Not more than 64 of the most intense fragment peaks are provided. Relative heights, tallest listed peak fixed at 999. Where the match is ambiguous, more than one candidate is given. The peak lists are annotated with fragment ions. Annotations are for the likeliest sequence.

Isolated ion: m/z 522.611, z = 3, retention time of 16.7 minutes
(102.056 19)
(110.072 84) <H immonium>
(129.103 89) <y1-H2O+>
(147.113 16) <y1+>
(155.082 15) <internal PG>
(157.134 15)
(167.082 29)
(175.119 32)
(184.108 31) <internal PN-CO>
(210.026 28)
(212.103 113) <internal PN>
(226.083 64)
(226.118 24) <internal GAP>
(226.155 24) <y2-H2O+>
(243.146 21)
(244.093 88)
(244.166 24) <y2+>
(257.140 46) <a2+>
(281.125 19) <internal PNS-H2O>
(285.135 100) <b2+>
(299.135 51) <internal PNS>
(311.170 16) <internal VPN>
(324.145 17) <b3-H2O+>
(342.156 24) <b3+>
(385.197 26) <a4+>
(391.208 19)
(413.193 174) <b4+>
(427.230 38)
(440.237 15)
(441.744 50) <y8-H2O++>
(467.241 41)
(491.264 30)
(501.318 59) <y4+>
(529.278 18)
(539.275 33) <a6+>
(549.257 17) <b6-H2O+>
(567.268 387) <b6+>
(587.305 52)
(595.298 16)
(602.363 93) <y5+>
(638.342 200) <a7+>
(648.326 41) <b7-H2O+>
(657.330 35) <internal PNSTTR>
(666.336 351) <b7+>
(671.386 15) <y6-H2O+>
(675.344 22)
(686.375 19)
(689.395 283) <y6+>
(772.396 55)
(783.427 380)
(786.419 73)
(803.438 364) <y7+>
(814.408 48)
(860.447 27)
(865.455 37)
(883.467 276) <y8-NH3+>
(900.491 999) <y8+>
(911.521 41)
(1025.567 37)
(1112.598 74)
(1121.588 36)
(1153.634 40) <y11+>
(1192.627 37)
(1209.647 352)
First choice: HFGAPGVPNSTTRPK - 99%
Modified residues: none
Formula: C69H108N22O20
Share of listed intensity explained: 70%
Bonds covered: 11 of 14
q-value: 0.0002
Protein: Eukaryotic ribosomal protein L18, putative (ACA1_326820, L8HM38)
Location: 150-164
Stretches of unproven order: H1-F2, P5-G6, T12-R13

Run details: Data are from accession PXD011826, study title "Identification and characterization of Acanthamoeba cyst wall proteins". Source organism: Acanthamoeba castellanii str. Neff. The sample: strain: Neff; material: purified mature cyst walls. Proteolytic enzyme: trypsin.